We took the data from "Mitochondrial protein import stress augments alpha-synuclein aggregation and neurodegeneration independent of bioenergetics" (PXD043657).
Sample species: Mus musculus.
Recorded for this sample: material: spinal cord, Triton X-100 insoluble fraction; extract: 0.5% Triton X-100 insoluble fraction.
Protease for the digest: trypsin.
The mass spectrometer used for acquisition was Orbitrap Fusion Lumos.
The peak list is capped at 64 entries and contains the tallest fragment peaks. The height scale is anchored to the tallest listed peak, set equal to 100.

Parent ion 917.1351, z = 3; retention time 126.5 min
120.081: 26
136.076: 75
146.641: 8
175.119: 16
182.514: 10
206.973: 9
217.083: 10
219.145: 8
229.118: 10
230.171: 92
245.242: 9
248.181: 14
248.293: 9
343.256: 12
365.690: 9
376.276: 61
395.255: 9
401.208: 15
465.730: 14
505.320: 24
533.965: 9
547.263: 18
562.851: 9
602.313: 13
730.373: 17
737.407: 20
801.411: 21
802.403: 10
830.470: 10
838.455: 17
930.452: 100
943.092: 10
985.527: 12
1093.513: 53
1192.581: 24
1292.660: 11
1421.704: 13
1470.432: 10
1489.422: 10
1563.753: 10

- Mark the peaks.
    120.081 immonium F
  136.076 immonium Y
  217.083 int(ES)
  229.118 int(VE)
  230.171 tag ion
  376.276 y1+
  505.320 y2+
  602.313 b3+
  730.373 b5+
  737.407 y4+
  801.411 b6+
  838.455 y5+
  930.452 b7+
  985.527 y6+
  1093.513 b8+
  1192.581 b9+

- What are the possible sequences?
  (tmt)-WGEAGAEYVVESTGVFTTMEK(tmt)
Estimated probability: 0.99

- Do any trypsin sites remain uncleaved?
  Missed cleavages: none.

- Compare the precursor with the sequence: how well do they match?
  The theoretical m/z is 917.1314, which gives an error of +4.1 ppm.

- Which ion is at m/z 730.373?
  The peak at m/z 730.373 is the ion b5+, which here means the first 5 residues (WGEAG), charge 1+.